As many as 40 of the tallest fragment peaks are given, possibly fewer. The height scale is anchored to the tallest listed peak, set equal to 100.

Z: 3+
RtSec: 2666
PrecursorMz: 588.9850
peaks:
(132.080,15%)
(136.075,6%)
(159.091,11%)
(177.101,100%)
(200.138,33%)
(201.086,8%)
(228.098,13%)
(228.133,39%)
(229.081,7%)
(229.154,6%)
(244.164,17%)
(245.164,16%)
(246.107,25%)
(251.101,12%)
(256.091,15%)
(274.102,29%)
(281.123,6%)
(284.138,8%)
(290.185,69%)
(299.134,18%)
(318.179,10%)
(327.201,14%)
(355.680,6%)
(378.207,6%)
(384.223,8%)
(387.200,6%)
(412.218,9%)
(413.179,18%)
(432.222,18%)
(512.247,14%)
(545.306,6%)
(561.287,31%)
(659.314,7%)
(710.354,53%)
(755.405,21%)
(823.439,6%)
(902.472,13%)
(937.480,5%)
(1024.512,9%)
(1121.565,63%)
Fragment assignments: 710.354 is y6, 355.680 is y6^2+, 823.439 is y7 +L, 937.480 is y8 +N, 1024.512 is y9 +S, 1121.565 is y10 +P, 561.287 is y10^2+, 318.179 is b2 +[Carbamidomethyl]-FI, 432.222 is b3 +N, 545.306 is b4 +L, 177.101 is a1, 290.185 is a2, 200.138 is internal IN-28, 201.086 is internal EA, 228.133 is internal IN, 281.123 is internal PSN-18, 299.134 is internal PSN, 327.201 is internal NLV, 412.218 is internal PSNL
Sequence: [Carbamidomethyl]-FINLVPSNLPHEATR
Confidence: likely
Precursor neutral mass: 1763.933 Da

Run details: Sample details: material: liver. Digest: trypsin. Fragmentation mode: HCD.